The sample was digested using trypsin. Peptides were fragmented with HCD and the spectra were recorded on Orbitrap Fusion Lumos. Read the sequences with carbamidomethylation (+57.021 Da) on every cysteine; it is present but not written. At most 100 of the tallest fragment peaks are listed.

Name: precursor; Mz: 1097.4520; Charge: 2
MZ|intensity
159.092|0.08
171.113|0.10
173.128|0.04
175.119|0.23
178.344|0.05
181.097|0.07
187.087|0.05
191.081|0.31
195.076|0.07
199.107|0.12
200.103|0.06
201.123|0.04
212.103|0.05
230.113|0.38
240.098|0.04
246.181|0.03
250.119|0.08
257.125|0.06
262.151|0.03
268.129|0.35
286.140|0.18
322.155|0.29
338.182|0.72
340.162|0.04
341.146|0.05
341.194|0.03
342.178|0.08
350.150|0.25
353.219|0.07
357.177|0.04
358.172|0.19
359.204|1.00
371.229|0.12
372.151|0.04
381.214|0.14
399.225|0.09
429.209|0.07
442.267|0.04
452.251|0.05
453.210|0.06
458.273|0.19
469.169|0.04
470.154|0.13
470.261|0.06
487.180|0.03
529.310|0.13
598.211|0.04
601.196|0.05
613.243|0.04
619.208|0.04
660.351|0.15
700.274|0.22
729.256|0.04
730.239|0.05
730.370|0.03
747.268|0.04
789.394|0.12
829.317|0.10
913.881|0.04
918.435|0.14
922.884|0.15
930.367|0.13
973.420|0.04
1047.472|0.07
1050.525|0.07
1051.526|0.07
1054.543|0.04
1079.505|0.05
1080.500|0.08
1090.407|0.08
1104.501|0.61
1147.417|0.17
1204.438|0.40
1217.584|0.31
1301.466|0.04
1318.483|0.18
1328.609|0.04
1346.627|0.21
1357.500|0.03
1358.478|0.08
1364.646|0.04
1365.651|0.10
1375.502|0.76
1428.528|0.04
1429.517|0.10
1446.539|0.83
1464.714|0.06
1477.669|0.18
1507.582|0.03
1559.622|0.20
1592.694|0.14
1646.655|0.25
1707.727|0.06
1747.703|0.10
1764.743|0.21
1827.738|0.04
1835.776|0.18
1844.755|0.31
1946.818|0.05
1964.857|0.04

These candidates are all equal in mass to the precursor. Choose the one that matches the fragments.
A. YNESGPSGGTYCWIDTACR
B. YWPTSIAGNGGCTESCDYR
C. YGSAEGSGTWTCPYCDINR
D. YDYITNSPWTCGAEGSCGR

B - YWPTSIAGNGGCTESCDYR. Count of matched b and y ions: 1 for A, 18 for B, 1 for C and 1 for D.

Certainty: 99%
Assignments: imm. W at 159.092 | PT-CO internal at 171.113 | SI-CO internal at 173.128 | y1 at 175.119 | PT-H2O internal at 181.097 | PT internal at 199.107 | SI internal at 201.123 | PTS-H2O internal at 268.129 | PTS internal at 286.140 | a2 at 322.155 | y2 at 338.182 | b2 at 350.150 | PTSI internal at 399.225 | y3 at 453.210 | PTSIA internal at 470.261 | y4 at 613.243 | y5 at 700.274 | y6 at 829.317 | y17-H2O^2 at 913.881 | y17^2 at 922.884 | y7 at 930.367 | y9 at 1147.417 | y10 at 1204.438 | y11 at 1318.483 | y12-H2O at 1357.500 | y12-NH3 at 1358.478 | y12 at 1375.502 | y13-H2O at 1428.528 | y13-NH3 at 1429.517 | y13 at 1446.539 | y14 at 1559.622 | y15 at 1646.655 | y16 at 1747.703 | y17-NH3 at 1827.738 | y17 at 1844.755
Probable co-eluting peptide: TQQAGDDMEIGEEEMAVPSR, charge 2, m/z 1096.98; its peaks: b2 at 230.113 | y2 at 262.151 | b3 at 358.172 | y3 at 359.204 | b4 at 429.209 | y4 at 458.273 | y5 at 529.310 | y6 at 660.351 | y7 at 789.394 | y8 at 918.435 | y9 at 1047.472 | y10 at 1104.501 | y11 at 1217.584 | y12 at 1346.627 | y13 at 1477.669 | y14 at 1592.694 | y15 at 1707.727 | y16 at 1764.743 | y17 at 1835.776